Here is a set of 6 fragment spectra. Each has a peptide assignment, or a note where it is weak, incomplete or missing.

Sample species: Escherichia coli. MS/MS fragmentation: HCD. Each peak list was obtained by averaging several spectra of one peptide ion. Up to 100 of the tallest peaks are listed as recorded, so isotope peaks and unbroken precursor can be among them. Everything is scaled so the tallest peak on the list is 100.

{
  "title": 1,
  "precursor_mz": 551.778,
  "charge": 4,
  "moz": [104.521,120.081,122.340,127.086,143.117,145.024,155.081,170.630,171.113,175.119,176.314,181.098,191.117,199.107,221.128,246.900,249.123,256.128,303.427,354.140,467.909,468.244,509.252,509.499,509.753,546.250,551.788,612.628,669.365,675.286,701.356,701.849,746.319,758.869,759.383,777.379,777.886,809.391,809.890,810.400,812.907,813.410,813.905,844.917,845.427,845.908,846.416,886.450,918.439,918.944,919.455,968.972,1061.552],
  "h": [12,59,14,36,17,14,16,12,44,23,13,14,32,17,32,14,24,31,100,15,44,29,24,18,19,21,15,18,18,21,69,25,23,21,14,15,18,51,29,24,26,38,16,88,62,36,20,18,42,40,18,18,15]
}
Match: LGPTFATDVRTWLAEM(+15.99)SHR (99%)
PTMs: oxidation on M16
What each peak is: imm(F) = 120.081; internal GP-CO = 127.086; a2 = 143.117; internal GP = 155.081; b2 = 171.113; y1 = 175.119; internal PT-H2O = 181.098; internal PT = 199.107; internal TF-CO = 221.128; internal TF = 249.123; internal GPT = 256.128; y11+++ = 467.909; y11+++ isotope = 468.244; y17++++ = 509.252; y17++++ isotope = 509.499; y17++++ 2nd isotope = 509.753; y4 = 546.250; y15+++ = 612.628; y11-CH4SO++ = 669.365; y5 = 675.286; y11++ = 701.356; y11++ isotope = 701.849; y6 = 746.319; y12++ = 758.869; y12++ isotope = 759.383; y13++ = 809.391; y13++ isotope = 809.890; y13++ 2nd isotope = 810.400; y14-CH4SO++ = 812.907; y14-CH4SO++ isotope = 813.410; y14-CH4SO++ 2nd isotope = 813.905; y14++ = 844.917; y14++ isotope = 845.427; y15-CH4SO++ = 886.450; y15++ = 918.439; y15++ isotope = 918.944; y15++ 2nd isotope = 919.455; y16++ = 968.972

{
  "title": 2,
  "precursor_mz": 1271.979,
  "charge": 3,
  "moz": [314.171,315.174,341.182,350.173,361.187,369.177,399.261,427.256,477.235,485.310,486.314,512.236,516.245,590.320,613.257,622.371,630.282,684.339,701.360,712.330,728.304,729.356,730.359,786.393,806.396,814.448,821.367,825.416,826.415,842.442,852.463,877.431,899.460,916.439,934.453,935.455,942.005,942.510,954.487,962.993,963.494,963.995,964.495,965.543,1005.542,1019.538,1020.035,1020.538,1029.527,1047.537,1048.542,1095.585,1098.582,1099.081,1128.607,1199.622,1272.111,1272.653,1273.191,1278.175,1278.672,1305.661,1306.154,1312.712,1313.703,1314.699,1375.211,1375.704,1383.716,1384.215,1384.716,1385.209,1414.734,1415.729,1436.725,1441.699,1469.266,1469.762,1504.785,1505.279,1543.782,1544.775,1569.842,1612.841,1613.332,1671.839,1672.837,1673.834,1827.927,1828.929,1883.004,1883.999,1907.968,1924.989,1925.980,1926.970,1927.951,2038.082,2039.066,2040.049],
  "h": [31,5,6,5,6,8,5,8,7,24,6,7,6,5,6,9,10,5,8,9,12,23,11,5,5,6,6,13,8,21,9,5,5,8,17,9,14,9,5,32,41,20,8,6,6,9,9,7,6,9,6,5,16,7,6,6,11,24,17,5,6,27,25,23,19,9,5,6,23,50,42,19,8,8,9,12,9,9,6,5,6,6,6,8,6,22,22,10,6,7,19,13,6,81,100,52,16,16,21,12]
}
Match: LAEIYSEAGLPDGVFN(+0.98)VLPGVGAETGQYLTEHPGIAK (99%)
PTMs: deamidation on N16
Protein: Betaine aldehyde dehydrogenase (betB, P17445)
Protein positions: 188-224
What each peak is: b3 = 314.171; b3 isotope = 315.174; internal PDGV = 369.177; a4 = 399.261; b4 = 427.256; internal AEIY = 477.235; y5 = 485.310; y5 isotope = 486.314; internal PDGVF = 516.245; b5 = 590.320; y6 = 622.371; b7 = 806.396; y8 = 852.463; b8 = 877.431; b9-H2O = 916.439; b9 = 934.453; b9 isotope = 935.455; y19-NH3++ = 954.487; y19++ = 962.993; y19++ isotope = 963.494; y19++ 2nd isotope = 963.995; y19++ 3rd isotope = 964.495; y9 = 965.543; y20++ = 1019.538; y20++ isotope = 1020.035; y20++ 2nd isotope = 1020.538; b10-H2O = 1029.527; b10 = 1047.537; b10 isotope = 1048.542; y10 = 1128.607; y25++ = 1278.175; y25++ isotope = 1278.672; y27-H2O++ = 1375.211; y27-H2O++ isotope = 1375.704; y27++ = 1384.215; y27++ isotope = 1384.716; y27++ 2nd isotope = 1385.209; y13 = 1414.734; y13 isotope = 1415.729; y29++ = 1469.266; y29++ isotope = 1469.762; y30++ = 1504.785; y30++ isotope = 1505.279; y14 = 1543.782; y14 isotope = 1544.775; y16 = 1671.839; y16 isotope = 1672.837; y16 2nd isotope = 1673.834; y18 = 1827.927; y18 isotope = 1828.929; y19-NH3 = 1907.968; y19 = 1924.989; y19 isotope = 1925.980; y19 2nd isotope = 1926.970; y19 3rd isotope = 1927.951; y20 = 2038.082; y20 isotope = 2039.066; y20 2nd isotope = 2040.049

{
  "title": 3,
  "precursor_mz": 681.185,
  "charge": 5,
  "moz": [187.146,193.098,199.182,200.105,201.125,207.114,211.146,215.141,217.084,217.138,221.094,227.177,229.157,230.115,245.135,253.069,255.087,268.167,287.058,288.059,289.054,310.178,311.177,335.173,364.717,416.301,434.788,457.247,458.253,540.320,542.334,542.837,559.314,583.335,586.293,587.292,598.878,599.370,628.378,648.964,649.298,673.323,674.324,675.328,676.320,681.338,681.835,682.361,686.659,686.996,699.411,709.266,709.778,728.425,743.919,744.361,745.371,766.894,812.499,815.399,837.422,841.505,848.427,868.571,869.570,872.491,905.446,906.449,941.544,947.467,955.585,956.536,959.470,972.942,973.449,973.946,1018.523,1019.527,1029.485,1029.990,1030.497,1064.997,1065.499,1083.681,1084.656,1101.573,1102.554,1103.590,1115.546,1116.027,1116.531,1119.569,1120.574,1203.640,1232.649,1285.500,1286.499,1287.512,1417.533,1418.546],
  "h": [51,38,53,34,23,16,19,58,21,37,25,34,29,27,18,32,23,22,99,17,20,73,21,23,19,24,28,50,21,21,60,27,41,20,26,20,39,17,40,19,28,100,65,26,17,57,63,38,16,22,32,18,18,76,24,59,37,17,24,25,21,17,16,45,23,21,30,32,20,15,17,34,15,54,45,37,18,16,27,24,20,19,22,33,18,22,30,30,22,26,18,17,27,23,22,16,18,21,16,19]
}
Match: LIAQNPVSYNFHVPLADGGVLLGASPELLLRK (60%)
What each peak is: a2 = 199.182; b2 = 227.177; y3 = 416.301; y7++ = 434.788; b5 = 540.320; y10++ = 542.334; y10++ isotope = 542.837; y11++ = 598.878; y11++ isotope = 599.370; y7 = 868.571; y7 isotope = 869.570; b21++ = 1103.590

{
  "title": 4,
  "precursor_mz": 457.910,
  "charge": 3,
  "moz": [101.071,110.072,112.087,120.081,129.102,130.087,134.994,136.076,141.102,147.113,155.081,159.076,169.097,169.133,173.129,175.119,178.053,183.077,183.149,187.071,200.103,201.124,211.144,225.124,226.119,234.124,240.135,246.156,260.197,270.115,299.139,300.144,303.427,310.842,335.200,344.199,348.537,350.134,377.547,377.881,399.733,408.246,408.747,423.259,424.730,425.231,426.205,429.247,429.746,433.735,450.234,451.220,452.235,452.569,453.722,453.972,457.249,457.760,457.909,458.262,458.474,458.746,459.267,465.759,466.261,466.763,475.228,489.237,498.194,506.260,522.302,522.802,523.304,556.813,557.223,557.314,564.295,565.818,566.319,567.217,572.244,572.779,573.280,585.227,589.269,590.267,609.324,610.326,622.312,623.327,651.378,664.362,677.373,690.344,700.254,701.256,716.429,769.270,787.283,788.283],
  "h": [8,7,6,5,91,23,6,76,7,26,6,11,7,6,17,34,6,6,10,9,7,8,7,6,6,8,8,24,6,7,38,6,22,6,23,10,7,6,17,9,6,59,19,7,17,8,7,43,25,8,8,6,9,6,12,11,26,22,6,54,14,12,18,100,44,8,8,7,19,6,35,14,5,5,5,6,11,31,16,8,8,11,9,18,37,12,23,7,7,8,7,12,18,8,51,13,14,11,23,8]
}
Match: KVYDEKGEYLK (99%)
PTMs: none
What each peak is: y1-H2O = 129.102; y1-NH3 = 130.087; imm(Y) = 136.076; y1 = 147.113; b2-NH3 = 211.144; y2 = 260.197; y3 = 423.259; y7-H2O++ = 424.730; y7-H2O++ isotope = 425.231; y7++ = 433.735; parent-NH3+++ = 452.235; parent-NH3+++ isotope = 452.569; parent+++ = 457.909; b8++ = 475.228; b4-NH3 = 489.237; b4 = 506.260; y9++ = 572.779; y9++ isotope = 573.280; y5 = 609.324; y5 isotope = 610.326; y10++ = 622.312

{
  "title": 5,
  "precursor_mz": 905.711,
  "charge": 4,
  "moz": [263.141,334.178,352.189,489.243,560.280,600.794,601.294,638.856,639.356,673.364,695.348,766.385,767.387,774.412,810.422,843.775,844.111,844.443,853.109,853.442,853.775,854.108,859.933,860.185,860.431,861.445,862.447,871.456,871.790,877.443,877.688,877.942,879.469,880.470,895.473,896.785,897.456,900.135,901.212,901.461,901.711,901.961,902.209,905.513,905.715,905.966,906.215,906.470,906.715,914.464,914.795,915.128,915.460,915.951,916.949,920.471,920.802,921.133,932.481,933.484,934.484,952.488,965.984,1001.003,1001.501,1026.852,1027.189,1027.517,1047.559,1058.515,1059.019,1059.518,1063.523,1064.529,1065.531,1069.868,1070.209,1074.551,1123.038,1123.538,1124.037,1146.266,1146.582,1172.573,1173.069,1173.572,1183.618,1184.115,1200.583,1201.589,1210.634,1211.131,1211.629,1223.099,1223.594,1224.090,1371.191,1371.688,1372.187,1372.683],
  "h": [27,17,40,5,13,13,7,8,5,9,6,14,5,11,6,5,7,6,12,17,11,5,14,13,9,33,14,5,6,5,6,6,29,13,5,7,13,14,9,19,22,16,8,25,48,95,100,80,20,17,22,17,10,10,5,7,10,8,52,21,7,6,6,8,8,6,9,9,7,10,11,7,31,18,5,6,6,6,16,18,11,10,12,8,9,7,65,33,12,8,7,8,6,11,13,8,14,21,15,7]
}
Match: LATQQSHIPAKTVEDAVKEMLEHMASTLAQGER (99%)
PTMs: none
Protein: Integration host factor subunit beta (ihfB, P0A6Y1)
Protein positions: 10-42
What each peak is: y4 = 489.243; y5 = 560.280; y11++ = 600.794; y11++ isotope = 601.294; b12++ = 638.856; b12++ isotope = 639.356; y6 = 673.364; b7 = 766.385; b7 isotope = 767.387; y7 = 774.412; b15++ = 810.422; b23+++ = 853.109; b23+++ isotope = 853.442; b23+++ 2nd isotope = 853.775; b23+++ 3rd isotope = 854.108; y8 = 861.445; y8 isotope = 862.447; y32++++ = 877.443; y32++++ isotope = 877.688; y32++++ 2nd isotope = 877.942; b8 = 879.469; b8 isotope = 880.470; b17++ = 895.473; b24+++ = 896.785; parent-H2O++++ = 901.212; parent-NH3++++ = 901.461; parent-NH3++++ isotope = 901.711; parent-NH3++++ 2nd isotope = 901.961; parent-NH3++++ 3rd isotope = 902.209; parent++++ = 905.715; parent++++ isotope = 905.966; parent++++ 2nd isotope = 906.215; parent++++ 3rd isotope = 906.470; y25+++ = 914.464; y25+++ isotope = 914.795; y25+++ 2nd isotope = 915.128; y25+++ 3rd isotope = 915.460; b25+++ = 920.471; b25+++ isotope = 920.802; b25+++ 2nd isotope = 921.133; y9 = 932.481; y9 isotope = 933.484; y9 2nd isotope = 934.484; y18++ = 1001.003; y18++ isotope = 1001.501; y28+++ = 1026.852; y28+++ isotope = 1027.189; y28+++ 2nd isotope = 1027.517; b10 = 1047.559; y19++ = 1058.515; y19++ isotope = 1059.019; y19++ 2nd isotope = 1059.518; y10 = 1063.523; y10 isotope = 1064.529; y10 2nd isotope = 1065.531; y20++ = 1123.038; y20++ isotope = 1123.538; y20++ 2nd isotope = 1124.037; y21++ = 1172.573; y21++ isotope = 1173.069; y21++ 2nd isotope = 1173.572; y11 = 1200.583; y11 isotope = 1201.589; b22++ = 1210.634; b22++ isotope = 1211.131; b22++ 2nd isotope = 1211.629; y22++ = 1223.099; y22++ isotope = 1223.594; y22++ 2nd isotope = 1224.090; y25++ = 1371.191; y25++ isotope = 1371.688; y25++ 2nd isotope = 1372.187; y25++ 3rd isotope = 1372.683

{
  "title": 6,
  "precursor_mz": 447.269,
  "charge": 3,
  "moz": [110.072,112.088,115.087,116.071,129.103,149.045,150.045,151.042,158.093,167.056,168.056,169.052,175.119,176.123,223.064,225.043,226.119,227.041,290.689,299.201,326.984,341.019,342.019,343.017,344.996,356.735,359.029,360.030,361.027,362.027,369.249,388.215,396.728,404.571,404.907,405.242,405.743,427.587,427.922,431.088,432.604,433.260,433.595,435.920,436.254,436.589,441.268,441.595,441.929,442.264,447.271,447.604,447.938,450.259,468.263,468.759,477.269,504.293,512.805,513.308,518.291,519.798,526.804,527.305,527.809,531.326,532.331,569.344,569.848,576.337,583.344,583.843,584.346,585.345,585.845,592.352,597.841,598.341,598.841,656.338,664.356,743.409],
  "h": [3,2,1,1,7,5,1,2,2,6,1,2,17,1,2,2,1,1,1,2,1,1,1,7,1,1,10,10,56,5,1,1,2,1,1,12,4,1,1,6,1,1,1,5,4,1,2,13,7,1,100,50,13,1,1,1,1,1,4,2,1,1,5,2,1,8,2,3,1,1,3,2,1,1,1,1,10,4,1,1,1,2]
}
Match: KGVRRPDGSVIR (99%)
PTMs: none
Protein: Large ribosomal subunit protein uL14 (rplN, P0ADY3)
Protein positions: 67-78
What each peak is: imm(R-NH3) = 112.088; y1-NH3 = 158.093; y1 = 175.119; y1 isotope = 176.123; b5-NH3++ = 290.689; b5++ = 299.201; b7-NH3++ = 396.728; y11+++ = 404.571; y11+++ isotope = 404.907; b7++ = 405.242; b7++ isotope = 405.743; parent-H2O+++ = 441.268; parent-NH3+++ = 441.595; parent-NH3+++ isotope = 441.929; parent-NH3+++ 2nd isotope = 442.264; parent+++ = 447.271; parent+++ isotope = 447.604; parent+++ 2nd isotope = 447.938; y8++ = 450.259; b9-H2O++ = 468.263; b9-H2O++ isotope = 468.759; b9++ = 477.269; b10-NH3++ = 518.291; y9-NH3++ = 519.798; b10++ = 526.804; b10++ isotope = 527.305; b10++ 2nd isotope = 527.809; y5 = 531.326; y5 isotope = 532.331; b11++ = 583.344; b11++ isotope = 583.843; b11++ 2nd isotope = 584.346; y11-NH3++ = 597.841; y11-NH3++ isotope = 598.341; y11-NH3++ 2nd isotope = 598.841; y7 = 743.409